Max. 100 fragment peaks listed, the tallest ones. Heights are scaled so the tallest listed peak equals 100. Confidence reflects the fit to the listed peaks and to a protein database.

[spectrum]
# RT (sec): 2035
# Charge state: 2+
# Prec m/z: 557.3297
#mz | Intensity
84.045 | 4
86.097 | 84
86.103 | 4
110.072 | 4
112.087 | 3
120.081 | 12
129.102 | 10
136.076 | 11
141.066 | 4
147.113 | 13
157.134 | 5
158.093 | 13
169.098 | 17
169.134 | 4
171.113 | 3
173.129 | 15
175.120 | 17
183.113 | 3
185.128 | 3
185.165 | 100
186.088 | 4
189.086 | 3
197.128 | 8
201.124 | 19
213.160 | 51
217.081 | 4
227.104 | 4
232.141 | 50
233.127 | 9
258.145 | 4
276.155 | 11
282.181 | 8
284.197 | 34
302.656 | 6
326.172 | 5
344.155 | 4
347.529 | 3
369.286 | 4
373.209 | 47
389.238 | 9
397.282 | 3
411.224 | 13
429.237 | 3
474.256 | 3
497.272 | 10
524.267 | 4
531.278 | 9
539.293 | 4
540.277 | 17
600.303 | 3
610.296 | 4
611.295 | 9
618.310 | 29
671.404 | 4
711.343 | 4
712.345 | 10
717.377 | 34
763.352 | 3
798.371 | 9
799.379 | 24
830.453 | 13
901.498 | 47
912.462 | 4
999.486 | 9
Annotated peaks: y1+ +K (147.113), y2+ +E (276.155), y3+ +P (373.209), y4+ +T (474.256), y5+ +G (531.278), y6+ +S (618.310), y7+ +V (717.377), y9+ +AL (901.498), b2+ +LV (213.160), b3+ +A (284.197), b4+ +L (397.282), y1-H2O+ (129.102), y2-H2O+ (258.145), y6-H2O+ (600.303), a2+ (185.165), a4+ (369.286), int. AL-CO (157.134), int. VA (171.113), int. AL (185.128), int. PE (227.104), E-H2O immonium (84.045), L/I immonium (86.097)
Matches:
1. LVALVSGTPEK (prob. 99%)
PTMs: none | Chemical formula: C50H88N12O16 | Calculated monoisotopic mass: 1112.6441 Da | Share of listed intensity explained: 57% | Backbone bonds with an ion: 9 of 10 | Residues whose order the peaks leave open: L1-V2

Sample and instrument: Bead-beating extraction, short SDS-PAGE band, reduction and alkylation, trypsin digestion; nanoLC on C18, 60 min gradient, Q Exactive HF data-dependent top20. Conditions of this sample: organism: biofilm bacterial community (Sphingomonas, Caulobacter, Acidovorax); material: biofilm scraped from pool wall; setting: storage pool for radioactive materials in a nuclear facility. The proteins had been digested by trypsin. The instrument was Q Exactive HF.